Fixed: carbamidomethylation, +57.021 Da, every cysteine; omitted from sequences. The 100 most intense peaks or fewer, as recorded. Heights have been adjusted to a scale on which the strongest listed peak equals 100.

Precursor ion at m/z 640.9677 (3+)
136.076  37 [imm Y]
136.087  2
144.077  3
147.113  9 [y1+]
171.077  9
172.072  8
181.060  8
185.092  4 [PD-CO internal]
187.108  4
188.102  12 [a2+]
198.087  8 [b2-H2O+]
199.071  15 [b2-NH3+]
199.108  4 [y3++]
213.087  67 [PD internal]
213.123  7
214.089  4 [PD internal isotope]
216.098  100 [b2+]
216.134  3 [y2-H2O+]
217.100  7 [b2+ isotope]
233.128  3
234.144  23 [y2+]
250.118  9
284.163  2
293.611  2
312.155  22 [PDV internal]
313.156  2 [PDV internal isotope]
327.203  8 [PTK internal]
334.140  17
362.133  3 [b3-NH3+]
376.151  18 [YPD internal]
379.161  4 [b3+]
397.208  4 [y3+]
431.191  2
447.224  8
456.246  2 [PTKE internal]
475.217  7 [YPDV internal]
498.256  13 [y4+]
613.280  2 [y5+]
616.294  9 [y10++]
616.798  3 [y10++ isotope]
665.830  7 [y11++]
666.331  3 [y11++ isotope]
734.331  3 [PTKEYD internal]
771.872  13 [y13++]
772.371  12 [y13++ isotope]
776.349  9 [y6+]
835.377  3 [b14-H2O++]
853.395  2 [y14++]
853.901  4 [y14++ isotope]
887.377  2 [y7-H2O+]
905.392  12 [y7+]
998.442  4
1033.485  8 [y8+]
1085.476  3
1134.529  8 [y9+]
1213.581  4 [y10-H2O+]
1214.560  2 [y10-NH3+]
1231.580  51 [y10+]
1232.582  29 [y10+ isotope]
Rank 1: TNYPDVPTKEYDTYSK
Certainty: firm, 99%
Competing matches: none found
Elemental formula: C86H125N19O31
Mass error: +1.2 ppm
Matched intensity: 86%
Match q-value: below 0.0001
Precursor neutral mass: 1919.881 Da
Residues the ladder does not order: T1-N2, P4-D5

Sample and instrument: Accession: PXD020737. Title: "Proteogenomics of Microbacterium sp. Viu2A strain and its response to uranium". The sample analysed here came from Microbacterium sp. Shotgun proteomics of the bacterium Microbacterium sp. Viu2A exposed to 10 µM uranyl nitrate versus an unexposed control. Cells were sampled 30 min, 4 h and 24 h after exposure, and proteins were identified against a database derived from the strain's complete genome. Sample details: strain: Viu2A. Digestion enzyme: trypsin. Tandem mass spectra were obtained on Q Exactive HF.